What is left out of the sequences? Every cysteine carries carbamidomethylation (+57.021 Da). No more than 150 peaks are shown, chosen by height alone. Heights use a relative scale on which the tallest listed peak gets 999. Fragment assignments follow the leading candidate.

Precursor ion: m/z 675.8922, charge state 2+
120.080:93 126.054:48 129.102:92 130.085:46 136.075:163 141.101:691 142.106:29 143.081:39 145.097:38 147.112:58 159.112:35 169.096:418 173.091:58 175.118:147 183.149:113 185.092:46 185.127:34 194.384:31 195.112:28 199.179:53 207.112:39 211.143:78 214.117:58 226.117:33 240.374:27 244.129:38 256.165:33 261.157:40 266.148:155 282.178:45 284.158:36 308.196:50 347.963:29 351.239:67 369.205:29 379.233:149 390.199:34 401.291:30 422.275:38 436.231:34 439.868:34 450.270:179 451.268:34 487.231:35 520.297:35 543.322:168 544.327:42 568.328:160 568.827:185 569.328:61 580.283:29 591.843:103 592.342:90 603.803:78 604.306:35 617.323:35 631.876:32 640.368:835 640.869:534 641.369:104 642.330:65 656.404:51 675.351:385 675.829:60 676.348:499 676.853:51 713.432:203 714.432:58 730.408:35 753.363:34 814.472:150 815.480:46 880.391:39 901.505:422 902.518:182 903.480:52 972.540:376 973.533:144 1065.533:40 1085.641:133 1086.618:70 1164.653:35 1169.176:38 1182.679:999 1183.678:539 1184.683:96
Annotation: 175.118 (y1), 543.322 (y5), 656.404 (y6), 713.432 (y7), 814.472 (y8), 901.505 (y9), 972.540 (y10), 1182.679 (y12), 591.843 (y12++), 640.368 (y13++), 169.096 (b2), 266.148 (b3), 379.233 (b4), 450.270 (b5), 141.101 (a2), 351.239 (a4), 422.275 (a5), 145.097 (int(AT-CO)), 173.091 (int(AT)), 183.149 (int(PL-CO)), 185.127 (int(LA)), 195.112 (int(PP)), 211.143 (int(PL)), 282.178 (int(PLA)), 308.196 (int(PPL)), 142.106 (a2 13C), 544.327 (y5 13C), 592.342 (y12++ 13C), 640.869 (y13++ 13C), 641.369 (y13++ 13C2), 714.432 (y7 13C), 815.480 (y8 13C), 1183.678 (y12 13C), 1184.683 (y12 13C2)
Proposed peptide: APPLASTGLPATVR
Est. probability: 0.99
Bond coverage: 10 of 13
Source protein: LIN-65L (lin-65, Q95XN0)
Protein positions: 520-533
Species: Caenorhabditis elegans

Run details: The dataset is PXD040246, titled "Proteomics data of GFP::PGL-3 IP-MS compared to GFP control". Species sampled: Caenorhabditis elegans. Sample conditions: material: embryos; treatment: heat stress (26 °C); extract: GFP-Trap immunoprecipitation. The digest was prepared with trypsin. These are HCD spectra acquired on Orbitrap Exploris 480.